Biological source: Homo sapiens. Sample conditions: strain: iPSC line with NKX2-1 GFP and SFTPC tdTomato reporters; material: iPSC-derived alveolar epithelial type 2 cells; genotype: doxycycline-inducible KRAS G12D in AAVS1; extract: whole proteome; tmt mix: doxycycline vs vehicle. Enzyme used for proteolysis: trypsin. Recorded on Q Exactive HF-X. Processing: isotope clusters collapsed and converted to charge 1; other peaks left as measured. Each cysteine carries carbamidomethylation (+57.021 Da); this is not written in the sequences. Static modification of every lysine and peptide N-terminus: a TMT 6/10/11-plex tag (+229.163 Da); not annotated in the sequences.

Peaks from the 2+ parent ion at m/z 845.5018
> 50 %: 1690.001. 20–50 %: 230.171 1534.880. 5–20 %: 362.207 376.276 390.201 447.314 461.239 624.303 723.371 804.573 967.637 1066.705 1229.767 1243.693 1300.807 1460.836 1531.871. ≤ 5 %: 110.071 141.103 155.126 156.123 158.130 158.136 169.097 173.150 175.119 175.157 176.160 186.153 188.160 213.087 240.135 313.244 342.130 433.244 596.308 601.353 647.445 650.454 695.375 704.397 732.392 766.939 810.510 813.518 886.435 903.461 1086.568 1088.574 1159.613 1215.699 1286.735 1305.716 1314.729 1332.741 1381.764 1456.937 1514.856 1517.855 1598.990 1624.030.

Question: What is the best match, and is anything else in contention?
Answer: CAYVYKAK (prob. 99%)

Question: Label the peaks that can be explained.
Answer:
376.276 y1 +K
447.314 y2 +A
804.573 y3 +K
967.637 y4 +Y
1066.705 y5 +V
1229.767 y6 +Y
1300.807 y7 +A
390.201 b1 +C
461.239 b2 +A
624.303 b3 +Y
723.371 b4 +V
886.435 b5 +Y
1243.693 b6 +K
1314.729 b7 +A
362.207 a1
433.244 a2
596.308 a3
695.375 a4
1215.699 a6
1286.735 a7
1690.001 prec
230.171 cleaved tag

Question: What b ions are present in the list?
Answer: b1, b2, b3, b4, b5, b6 and b7.

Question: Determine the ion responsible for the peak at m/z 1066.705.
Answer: The identity of the m/z 1066.705 peak is y5: the last 5 residues (VYKAK), charge 1+.

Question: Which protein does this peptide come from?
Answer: Large ribosomal subunit protein eL33 (RPL35A, P18077), residues 47 to 54.